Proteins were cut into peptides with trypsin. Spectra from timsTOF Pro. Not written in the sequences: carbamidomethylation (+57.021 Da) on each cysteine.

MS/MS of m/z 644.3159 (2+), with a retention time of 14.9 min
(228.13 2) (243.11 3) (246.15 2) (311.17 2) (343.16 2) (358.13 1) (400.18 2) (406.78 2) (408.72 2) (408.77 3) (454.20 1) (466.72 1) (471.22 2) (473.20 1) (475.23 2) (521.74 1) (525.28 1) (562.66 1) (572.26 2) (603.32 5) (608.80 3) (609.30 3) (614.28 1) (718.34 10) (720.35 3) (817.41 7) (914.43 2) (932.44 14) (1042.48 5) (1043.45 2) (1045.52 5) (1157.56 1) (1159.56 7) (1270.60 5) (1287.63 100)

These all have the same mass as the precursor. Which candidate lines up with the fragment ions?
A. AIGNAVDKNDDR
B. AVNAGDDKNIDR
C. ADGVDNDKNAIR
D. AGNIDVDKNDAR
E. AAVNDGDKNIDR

Pick D, AGNIDVDKNDAR. b and y ions matched to peaks: 3 for A, 3 for B, 2 for C, 14 for D and 5 for E.

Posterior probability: 99%
Identified fragments:
243.11	b3
246.15	y2
454.20	b5-NH3
466.72	y8^2+
471.22	b5
473.20	int. DKND
475.23	y4
521.74	b10^2+
603.32	y5
608.80	y11^2+
609.30	y11^2+ iso1
718.34	y6
817.41	y7
914.43	y8-H2O
932.44	y8
1042.48	b10
1045.52	y9
1159.56	y10
1287.63	precursor